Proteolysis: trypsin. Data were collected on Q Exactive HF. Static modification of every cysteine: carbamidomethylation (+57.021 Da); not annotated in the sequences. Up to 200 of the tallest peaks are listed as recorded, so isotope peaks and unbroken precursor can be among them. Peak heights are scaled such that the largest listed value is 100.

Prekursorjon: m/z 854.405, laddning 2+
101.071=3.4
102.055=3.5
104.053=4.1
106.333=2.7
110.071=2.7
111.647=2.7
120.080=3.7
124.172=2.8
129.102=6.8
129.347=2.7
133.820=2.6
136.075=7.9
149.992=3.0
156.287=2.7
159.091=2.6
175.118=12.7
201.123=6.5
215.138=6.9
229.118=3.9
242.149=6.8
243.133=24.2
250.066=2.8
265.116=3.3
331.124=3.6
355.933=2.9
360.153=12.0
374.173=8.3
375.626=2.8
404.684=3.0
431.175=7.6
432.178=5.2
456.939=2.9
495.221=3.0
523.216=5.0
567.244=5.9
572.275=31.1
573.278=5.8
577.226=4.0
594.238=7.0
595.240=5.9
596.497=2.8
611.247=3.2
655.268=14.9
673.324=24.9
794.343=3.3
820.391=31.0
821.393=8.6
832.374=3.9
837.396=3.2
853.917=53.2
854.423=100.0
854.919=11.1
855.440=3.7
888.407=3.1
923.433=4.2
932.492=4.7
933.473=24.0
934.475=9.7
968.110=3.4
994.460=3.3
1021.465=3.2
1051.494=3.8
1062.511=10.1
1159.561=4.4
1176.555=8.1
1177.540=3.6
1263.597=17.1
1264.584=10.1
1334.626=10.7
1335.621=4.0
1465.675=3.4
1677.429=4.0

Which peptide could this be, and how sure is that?
LEMASNELFTPAGGDR
Confidence in the match: 0.99

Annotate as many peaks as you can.
  102.055 immonium E
  104.053 immonium M
  120.080 immonium F
  175.118 y1
  215.138 a2
  243.133 b2
  331.124 int SNE
  374.173 b3
  572.275 y6
  573.278 y6 M+1
  673.324 y7
  820.391 y8
  821.393 y8 M+1
  888.407 b8
  933.473 y9
  934.475 y9 M+1
  1062.511 y10
  1176.555 y11
  1263.597 y12
  1334.626 y13
  1335.621 y13 M+1
  1465.675 y14

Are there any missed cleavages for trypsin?
No missed cleavages.